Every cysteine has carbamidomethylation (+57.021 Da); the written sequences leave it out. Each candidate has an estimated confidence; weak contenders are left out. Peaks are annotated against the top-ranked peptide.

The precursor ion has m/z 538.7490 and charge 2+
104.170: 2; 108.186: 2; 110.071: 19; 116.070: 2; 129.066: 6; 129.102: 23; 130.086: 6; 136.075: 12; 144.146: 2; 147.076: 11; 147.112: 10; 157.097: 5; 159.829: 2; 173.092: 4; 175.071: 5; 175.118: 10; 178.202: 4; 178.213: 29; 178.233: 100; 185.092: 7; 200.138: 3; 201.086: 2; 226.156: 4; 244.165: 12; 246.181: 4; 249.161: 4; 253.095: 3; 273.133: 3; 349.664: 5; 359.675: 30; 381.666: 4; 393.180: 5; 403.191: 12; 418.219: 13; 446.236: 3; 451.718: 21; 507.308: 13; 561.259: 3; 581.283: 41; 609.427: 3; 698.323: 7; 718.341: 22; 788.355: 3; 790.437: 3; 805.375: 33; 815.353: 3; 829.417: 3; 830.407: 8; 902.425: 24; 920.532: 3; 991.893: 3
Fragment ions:
- y1 +R, 175.118
- y3 +GW, 418.219
- y4 +Y, 581.283
- y5 +H, 718.341
- y5++, 359.675
- y6 +S, 805.375
- y6++, 403.191
- y7 +P, 902.425
- y7++, 451.718
- b2 +SS, 175.071
- y6-NH3, 788.355
- a2, 147.076
- internal SP-CO, 157.097
- internal SP, 185.092
- imm. H, 110.071
- imm. Y, 136.075
Best match: SSPSHYGWR
Posterior probability: 0.99
Next best: n/a
PTMs: none
Molecular formula: C48H65N15O14
Monoisotopic mass: 1075.4835 Da
Explained intensity: 48%
Measured neutral mass: 1075.483 Da

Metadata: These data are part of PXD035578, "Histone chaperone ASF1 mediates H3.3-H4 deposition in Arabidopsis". Sample: Arabidopsis thaliana. Sample conditions: strain: Col-0; method: IP-MS, 140 min gradient, Orbitrap. The protease used was trypsin. Frag. method: HCD.